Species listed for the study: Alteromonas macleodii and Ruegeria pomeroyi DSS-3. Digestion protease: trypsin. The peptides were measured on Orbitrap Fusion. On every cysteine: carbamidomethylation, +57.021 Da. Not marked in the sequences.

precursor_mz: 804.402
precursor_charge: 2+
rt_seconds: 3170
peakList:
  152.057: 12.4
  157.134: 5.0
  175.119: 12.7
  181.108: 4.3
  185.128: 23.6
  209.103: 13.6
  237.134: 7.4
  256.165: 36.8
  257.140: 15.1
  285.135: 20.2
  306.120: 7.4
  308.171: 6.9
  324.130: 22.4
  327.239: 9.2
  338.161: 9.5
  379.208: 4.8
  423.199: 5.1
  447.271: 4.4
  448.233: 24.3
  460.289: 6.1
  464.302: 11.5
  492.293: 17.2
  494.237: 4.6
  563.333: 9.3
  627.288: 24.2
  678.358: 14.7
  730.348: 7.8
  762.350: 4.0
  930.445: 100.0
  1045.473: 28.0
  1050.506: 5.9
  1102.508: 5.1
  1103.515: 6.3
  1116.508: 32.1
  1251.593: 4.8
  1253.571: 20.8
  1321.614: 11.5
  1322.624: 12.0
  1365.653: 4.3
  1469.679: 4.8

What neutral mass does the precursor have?
The m/z less the proton mass (1.00728), all multiplied by 2, is 1606.789 Da.

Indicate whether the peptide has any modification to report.
No, nothing to report.

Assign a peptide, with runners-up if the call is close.
LAAVHADPAAQDAAMR
Assignment confidence: secure
Other possibilities: none found

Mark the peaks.
157.134 -> a2, 175.119 -> y1, 181.108 -> internal-HA-CO, 185.128 -> b2, 209.103 -> internal-HA, 237.134 -> internal-VH, 256.165 -> b3, 308.171 -> internal-AVH, 324.130 -> internal-HAD, 379.208 -> internal-AAVH, 423.199 -> internal-VHAD, 448.233 -> y4, 492.293 -> b5, 563.333 -> b6, 627.288 -> y12++, 678.358 -> b7, 762.350 -> y7, 930.445 -> y9, 1045.473 -> y10, 1116.508 -> y11, 1253.571 -> y12

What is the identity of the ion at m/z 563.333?
The peak at m/z 563.333 comes from b6, that is, the first 6 residues (LAAVHA), charge 1+.

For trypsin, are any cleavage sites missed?
No missed sites.

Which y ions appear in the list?
y1, y4, y7, y9, y10, y11 and y12.